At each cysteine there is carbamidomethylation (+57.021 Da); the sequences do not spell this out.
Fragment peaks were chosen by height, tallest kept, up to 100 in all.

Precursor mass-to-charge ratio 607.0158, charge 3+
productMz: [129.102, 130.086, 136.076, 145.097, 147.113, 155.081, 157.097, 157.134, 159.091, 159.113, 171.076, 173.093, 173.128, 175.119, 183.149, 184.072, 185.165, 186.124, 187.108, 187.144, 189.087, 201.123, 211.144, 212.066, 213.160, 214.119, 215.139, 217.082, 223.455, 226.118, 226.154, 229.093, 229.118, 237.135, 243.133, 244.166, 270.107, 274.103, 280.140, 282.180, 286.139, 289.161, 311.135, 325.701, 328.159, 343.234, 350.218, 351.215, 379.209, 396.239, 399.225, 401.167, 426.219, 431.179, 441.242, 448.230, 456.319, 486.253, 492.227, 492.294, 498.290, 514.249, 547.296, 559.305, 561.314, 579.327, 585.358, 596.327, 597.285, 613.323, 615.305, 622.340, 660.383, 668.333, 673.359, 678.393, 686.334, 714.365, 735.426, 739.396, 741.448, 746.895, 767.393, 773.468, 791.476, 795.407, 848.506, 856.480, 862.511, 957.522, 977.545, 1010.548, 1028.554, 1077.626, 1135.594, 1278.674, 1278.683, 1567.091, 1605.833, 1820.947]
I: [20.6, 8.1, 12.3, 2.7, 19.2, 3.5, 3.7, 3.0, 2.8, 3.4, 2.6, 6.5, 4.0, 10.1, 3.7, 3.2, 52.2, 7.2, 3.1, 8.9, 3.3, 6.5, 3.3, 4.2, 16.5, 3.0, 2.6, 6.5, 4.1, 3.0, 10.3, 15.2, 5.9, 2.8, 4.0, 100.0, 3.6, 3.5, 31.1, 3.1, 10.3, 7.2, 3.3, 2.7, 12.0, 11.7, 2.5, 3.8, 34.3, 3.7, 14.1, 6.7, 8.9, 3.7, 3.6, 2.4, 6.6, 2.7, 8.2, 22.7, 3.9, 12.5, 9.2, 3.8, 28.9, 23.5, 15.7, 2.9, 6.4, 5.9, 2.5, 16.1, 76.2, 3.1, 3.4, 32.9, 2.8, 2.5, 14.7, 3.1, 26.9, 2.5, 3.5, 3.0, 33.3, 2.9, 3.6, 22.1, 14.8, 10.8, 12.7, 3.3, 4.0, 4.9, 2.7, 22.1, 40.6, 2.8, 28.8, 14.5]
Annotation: 147.113 y1 +K; 244.166 y2 +P; 343.234 y3 +V; 456.319 y4 +L; 585.358 y5 +E; 741.448 y7 +GV; 856.480 y8 +D; 957.522 y9 +T; 1028.554 y10 +A; 280.140 b3 +AAH; 379.209 b4 +V; 492.294 b5 +I; 579.327 b6 +S; 678.393 b7 +V; 791.476 b8 +L; 396.239 b8(2+); 862.511 b9 +A; 1135.594 b12 +TDG; 129.102 y1-H2O; 130.086 y1-NH3; 226.154 y2-H2O; 1010.548 y10-H2O; 561.314 b6-H2O; 660.383 b7-H2O; 773.468 b8-H2O; 559.305 b12-H2O(2+); 673.359 b14-H2O(2+); 351.215 a4; 145.097 internal AT-CO; 155.081 internal AT-H2O; 157.097 internal GV; 159.113 internal SV-CO; 173.093 internal AT; 173.128 internal IS-CO; 185.165 internal VI-CO; 187.108 internal SV; 189.087 internal TD-CO; 201.123 internal IS; 213.160 internal VI; 215.139 internal EL-CO; 217.082 internal TD; 229.118 internal VE; 237.135 internal HV; 243.133 internal EL; 274.103 internal TDG; 286.139 internal GVE; 350.218 internal HVI; 399.225 internal GVEL; 401.167 internal DGVE
Putative peptide: AAHVISVLATDGVELVPK
P(correct): 99%
Also possible: -
Precursor mass error: +0.3 ppm; Cleavages seen: 15 of 17; Observed mass: 1818.026 Da

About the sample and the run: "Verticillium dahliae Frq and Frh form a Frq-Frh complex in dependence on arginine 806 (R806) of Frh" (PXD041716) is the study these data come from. Material from Verticillium dahliae JR2 was analysed. The sample: strain: JR2; material: mycelium; medium: simulated xylem medium; time: 2 days; extract: GFP pull-down eluate. The digest was prepared with trypsin. The measurements were made on Q Exactive HF. The peak lists were processed by MaxQuant, which moves fragments of known charge to their 1+ m/z.